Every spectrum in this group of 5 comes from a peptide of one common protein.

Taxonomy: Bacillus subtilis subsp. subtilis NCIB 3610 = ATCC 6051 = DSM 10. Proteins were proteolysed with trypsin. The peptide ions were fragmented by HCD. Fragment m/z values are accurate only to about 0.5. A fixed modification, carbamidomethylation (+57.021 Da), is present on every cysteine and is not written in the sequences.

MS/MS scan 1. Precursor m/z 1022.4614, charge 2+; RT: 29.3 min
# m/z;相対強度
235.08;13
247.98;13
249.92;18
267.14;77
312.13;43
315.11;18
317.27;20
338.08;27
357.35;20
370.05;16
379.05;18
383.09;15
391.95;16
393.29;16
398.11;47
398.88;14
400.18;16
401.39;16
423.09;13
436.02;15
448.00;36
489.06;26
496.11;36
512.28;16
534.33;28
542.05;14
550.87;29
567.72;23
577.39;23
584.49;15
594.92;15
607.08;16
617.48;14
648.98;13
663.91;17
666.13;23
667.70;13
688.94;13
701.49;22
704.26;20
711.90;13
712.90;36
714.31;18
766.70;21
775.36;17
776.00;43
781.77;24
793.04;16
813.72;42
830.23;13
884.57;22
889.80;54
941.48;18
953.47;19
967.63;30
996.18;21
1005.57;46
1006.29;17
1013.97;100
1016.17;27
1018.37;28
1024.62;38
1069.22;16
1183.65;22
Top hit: EHMNTTFDKIDSESAYR
How sure: secure, 99%
Runners-up: none close
Matched peaks: 267.14 (b2) | 338.08 (y2) | 370.05 (a3) | 398.11 (b3) | 496.11 (y4) | 512.28 (b4) | 714.31 (b6) | 889.80 (y15²⁺) | 1183.65 (y10)

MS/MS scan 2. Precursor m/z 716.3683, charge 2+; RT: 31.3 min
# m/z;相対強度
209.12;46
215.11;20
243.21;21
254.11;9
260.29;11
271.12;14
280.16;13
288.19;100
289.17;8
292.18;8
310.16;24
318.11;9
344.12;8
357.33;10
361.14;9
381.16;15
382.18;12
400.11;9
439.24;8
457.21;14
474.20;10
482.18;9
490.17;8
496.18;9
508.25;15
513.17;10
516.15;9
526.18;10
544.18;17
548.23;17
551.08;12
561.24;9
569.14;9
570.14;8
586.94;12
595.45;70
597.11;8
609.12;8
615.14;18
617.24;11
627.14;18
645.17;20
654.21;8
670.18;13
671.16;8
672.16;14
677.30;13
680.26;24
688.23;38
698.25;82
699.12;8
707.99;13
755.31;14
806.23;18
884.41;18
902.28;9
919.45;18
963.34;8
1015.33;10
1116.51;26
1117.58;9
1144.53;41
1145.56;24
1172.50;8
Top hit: IENRIEEMEIR
How sure: secure, 99%
Runners-up: none close
Matched peaks: 215.11 (a2) | 243.21 (b2) | 271.12 (y2-NH3) | 288.19 (y2) | 496.18 (b4-NH3) | 513.17 (b4) | 548.23 (y4) | 595.45 (y9²⁺) | 677.30 (y5) | 755.31 (b6) | 806.23 (y6) | 884.41 (b7) | 919.45 (y7) | 1015.33 (b8) | 1116.51 (a9) | 1144.53 (b9) | 1145.56 (b9 isotope) | 1172.50 (y9-NH3)

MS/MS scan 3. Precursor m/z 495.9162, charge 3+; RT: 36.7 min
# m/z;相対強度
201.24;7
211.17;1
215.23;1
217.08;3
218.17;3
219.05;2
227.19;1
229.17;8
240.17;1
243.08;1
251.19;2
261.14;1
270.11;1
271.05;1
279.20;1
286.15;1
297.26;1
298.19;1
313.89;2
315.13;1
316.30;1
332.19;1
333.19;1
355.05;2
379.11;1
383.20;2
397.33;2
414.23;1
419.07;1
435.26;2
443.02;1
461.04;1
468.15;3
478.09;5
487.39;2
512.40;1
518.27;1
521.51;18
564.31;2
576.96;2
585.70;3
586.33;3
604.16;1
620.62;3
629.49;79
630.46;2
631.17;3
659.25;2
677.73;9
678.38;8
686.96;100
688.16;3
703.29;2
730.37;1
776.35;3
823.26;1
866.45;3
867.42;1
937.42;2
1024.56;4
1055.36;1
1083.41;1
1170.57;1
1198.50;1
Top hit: IDSESAYREFLR
How sure: secure, 99%
Runners-up: none close
Matched peaks: 201.24 (a2) | 218.17 (y3²⁺) | 229.17 (b2) | 435.26 (y3) | 478.09 (y7²⁺) | 521.51 (y8²⁺) | 564.31 (y4) | 585.70 (y9²⁺) | 629.49 (y10²⁺) | 677.73 (y11-H2O²⁺) | 686.96 (y11²⁺) | 866.45 (y6-NH3) | 867.42 (y6-NH3 isotope) | 937.42 (y7-NH3) | 1024.56 (y8-NH3)

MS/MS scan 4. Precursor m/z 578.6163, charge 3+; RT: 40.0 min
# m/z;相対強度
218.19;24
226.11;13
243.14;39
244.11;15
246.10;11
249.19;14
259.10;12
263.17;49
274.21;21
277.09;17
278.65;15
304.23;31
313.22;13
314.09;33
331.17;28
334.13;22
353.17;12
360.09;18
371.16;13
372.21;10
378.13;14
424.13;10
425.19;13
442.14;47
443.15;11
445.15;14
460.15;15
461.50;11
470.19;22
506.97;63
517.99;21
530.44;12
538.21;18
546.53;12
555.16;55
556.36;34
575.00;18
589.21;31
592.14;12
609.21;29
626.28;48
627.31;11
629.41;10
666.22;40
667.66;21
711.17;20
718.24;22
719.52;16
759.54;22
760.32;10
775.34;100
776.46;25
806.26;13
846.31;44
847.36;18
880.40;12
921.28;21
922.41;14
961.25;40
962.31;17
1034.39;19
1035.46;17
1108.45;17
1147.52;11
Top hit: NQAQLAFDAGEEELAK
How sure: secure, 99%
Runners-up: none close
Matched peaks: 218.19 (y2) | 243.14 (b2) | 314.09 (b3) | 331.17 (y3) | 424.13 (b4-H2O or y8²⁺) | 442.14 (b4) | 445.15 (b8²⁺) | 460.15 (y4) | 538.21 (b5-NH3) | 555.16 (b5 or y10²⁺) | 589.21 (y5) | 609.21 (b6-NH3) | 626.28 (b6) | 627.31 (b6 isotope) | 718.24 (y6) | 775.34 (y7) | 776.46 (y7 isotope) | 846.31 (y8) | 847.36 (y8 isotope) | 961.25 (y9) | 962.31 (y9 isotope) | 1108.45 (y10)

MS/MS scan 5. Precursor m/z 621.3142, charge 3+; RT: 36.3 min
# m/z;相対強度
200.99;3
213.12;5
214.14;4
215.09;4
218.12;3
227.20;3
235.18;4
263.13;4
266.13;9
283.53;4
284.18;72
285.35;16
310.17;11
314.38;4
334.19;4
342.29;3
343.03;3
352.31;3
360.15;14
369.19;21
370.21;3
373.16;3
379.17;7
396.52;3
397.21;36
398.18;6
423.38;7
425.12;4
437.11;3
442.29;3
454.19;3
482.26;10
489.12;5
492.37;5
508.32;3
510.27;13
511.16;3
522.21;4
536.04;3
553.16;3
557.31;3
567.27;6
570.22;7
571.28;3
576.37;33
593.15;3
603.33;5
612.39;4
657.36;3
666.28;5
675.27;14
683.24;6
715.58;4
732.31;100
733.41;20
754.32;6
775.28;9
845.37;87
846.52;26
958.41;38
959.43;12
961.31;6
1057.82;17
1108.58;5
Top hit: KNQAQLAFDAGEEELAK
How sure: secure, 99%
Runners-up: none close
Matched peaks: 215.09 (a2) | 218.12 (y2) | 343.03 (a3) | 360.15 (y6²⁺) | 425.12 (b4-NH3) | 553.16 (b5-NH3) | 570.22 (b5) | 666.28 (b6-NH3) | 683.24 (b6) | 754.32 (b7) | 775.28 (y7) | 961.31 (y9) | 1108.58 (y10)

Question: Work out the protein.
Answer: Protein LiaH (liaH, O32201).

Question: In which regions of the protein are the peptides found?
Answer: KNQAQLAFDAGEEELAK (71-87), NQAQLAFDAGEEELAK (72-87), EHMNTTFDKIDSESAYR (149-165), IDSESAYREFLR (158-169), IENRIEEMEIR (170-180).

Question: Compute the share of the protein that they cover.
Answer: 22% of the protein: 49 of 225 residues.